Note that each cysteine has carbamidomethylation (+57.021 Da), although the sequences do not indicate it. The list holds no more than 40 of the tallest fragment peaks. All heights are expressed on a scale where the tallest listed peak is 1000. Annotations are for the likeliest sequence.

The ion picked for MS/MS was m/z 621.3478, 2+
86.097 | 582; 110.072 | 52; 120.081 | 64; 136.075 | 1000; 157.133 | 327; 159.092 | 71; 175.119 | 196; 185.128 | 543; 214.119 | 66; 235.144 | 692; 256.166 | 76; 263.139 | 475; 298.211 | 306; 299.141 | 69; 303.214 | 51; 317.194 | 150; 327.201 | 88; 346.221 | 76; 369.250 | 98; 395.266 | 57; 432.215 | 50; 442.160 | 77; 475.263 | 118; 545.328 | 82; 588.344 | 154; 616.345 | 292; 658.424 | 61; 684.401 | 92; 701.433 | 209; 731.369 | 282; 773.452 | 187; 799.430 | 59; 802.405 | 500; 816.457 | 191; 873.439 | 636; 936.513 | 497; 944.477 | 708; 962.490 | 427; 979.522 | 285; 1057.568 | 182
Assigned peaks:
944.477 → y10+
873.439 → y9+
86.097 → immonium L/I
185.128 → b2+
802.405 → y8+
157.133 → a2+
298.211 → b3+
616.345 → y6+
731.369 → y7+
175.119 → y1+
1057.568 → y11+
317.194 → y3+
369.250 → b4+
327.201 → int(LAAA)
256.166 → int(LAA)
214.119 → int(AAA)
432.215 → y4+
Candidate: ALLAAADALDAAR
Match confidence: near certain
Other candidates: none
Modified residues: none
Formula: C53H92N16O18
Theoretical neutral mass: 1240.6776 Da
Mass error: +2.8 ppm
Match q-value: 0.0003
Species: Pseudomonas aeruginosa
Observed mass: 1240.681 Da
Order taken from the database: A1-L2, A8-L9

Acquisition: Sample species: Pseudomonas aeruginosa BWHPSA046. Sample details: strain: PAO1; material: total cell lysate; extract: streptavidin enrichment of desthiobiotin-clicked proteins. Proteins were digested with trypsin. Acquired on Q Exactive Plus. The software merged each recognised isotope cluster into one peak at charge 1.